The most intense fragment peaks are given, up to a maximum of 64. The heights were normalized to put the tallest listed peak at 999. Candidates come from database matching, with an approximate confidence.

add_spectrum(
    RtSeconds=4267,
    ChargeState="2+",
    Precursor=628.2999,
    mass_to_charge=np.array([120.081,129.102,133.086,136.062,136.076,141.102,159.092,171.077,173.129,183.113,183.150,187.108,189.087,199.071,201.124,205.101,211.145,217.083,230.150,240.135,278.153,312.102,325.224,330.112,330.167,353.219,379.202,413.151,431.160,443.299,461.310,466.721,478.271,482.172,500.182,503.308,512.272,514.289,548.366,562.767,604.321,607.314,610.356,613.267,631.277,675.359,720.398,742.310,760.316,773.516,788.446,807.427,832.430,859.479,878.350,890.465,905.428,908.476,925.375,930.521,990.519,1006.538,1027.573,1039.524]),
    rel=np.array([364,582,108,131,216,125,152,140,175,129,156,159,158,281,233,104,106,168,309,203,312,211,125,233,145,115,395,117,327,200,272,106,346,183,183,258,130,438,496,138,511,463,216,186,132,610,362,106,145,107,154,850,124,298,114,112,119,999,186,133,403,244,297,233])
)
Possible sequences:
1. ESMTSLEVTKM (99%)
Modifications: none | Elemental formula: C51H90N12O20S2 | Calculated mass: 1254.5836 Da | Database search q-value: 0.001 | Species: Homo sapiens | Measured neutral mass: 1254.585 Da
Labelled peaks: a2 189.087, b2-H2O 199.071, b2 217.083, y2 278.153, b3-H2O 330.112, int(SLE) 330.167, y3 379.202, b4-H2O 431.160, y4 478.271, y5 607.314, b6-H2O 631.277, y6 720.398, b7-H2O 760.316, y7 807.427, y8-H2O 890.465, y8 908.476, y9 1039.524

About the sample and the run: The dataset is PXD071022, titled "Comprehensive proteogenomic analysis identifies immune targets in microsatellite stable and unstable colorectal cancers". The origin of the sample is Homo sapiens. A protease was not used on the sample before the peptides were measured. Instrument for these spectra: Orbitrap Ascend.